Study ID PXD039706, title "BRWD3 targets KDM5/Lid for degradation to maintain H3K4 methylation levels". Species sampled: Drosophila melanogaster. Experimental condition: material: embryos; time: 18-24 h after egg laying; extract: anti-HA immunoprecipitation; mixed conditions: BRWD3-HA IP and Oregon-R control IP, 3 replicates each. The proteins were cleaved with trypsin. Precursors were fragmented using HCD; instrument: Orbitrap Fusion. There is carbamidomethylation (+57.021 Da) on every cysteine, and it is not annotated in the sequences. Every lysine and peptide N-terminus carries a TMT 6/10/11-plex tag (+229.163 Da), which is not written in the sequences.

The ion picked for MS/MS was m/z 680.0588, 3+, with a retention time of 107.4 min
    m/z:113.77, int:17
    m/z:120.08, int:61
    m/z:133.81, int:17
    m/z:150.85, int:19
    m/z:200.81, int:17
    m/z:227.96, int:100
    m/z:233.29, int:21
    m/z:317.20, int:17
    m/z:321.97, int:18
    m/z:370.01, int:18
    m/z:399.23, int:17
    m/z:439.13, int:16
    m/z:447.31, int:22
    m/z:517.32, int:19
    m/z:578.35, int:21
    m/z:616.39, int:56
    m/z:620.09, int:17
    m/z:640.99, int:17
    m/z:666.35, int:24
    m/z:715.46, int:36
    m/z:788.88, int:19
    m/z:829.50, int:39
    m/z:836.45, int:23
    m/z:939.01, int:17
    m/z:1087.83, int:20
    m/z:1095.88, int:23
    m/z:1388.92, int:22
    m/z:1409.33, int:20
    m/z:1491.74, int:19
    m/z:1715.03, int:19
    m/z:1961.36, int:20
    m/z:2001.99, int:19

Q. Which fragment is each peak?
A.
- y2, 447.31
- y3, 578.35
- y5, 836.45
- b3, 517.32
- b4, 616.39
- b5, 715.46
- b6, 829.50
- immonium F, 120.08

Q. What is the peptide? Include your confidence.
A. {"SLSVVNIFLEEMAK": "99%"}

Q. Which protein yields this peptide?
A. Membrane-associated protein Hem (Hem, P55162), residues 595 to 608.

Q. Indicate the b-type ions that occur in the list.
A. b3, b4, b5 and b6.

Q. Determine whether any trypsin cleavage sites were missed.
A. Missed cleavages: none.

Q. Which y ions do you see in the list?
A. y2, y3 and y5.